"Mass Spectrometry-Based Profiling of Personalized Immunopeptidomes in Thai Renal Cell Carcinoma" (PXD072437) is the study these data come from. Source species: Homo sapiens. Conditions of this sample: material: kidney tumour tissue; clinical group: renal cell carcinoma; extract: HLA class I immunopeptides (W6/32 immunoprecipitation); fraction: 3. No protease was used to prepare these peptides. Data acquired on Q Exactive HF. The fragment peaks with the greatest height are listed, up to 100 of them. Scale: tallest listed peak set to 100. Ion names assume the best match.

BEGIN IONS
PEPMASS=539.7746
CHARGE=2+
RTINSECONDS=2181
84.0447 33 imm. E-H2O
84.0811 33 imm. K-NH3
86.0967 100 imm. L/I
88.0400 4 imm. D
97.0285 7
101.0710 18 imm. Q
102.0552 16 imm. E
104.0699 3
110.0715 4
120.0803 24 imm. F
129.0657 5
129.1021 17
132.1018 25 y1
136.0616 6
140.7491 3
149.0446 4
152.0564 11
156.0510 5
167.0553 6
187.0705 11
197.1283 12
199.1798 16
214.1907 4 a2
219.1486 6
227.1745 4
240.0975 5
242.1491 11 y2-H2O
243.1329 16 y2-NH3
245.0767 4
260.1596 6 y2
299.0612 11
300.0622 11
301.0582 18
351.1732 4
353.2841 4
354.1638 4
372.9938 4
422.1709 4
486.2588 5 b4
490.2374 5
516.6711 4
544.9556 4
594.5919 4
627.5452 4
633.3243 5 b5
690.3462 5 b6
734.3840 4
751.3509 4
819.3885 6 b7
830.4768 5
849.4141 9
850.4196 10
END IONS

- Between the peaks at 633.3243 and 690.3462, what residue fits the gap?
  The interval measures 57.0219 and matches glycine (G), residue mass 57.0215.

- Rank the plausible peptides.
  KLDEFGEQL
Assignment confidence: 99%

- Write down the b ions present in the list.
  b4, b5, b6 and b7.

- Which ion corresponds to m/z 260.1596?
  m/z 260.1596 = y2; the last 2 residues (QL), charge 1+.

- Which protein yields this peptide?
  Sarcoplasmic/endoplasmic reticulum calcium ATPase 1 (ATP2A1, O14983), residues 252 to 260; number of other genes with the same peptide: 1.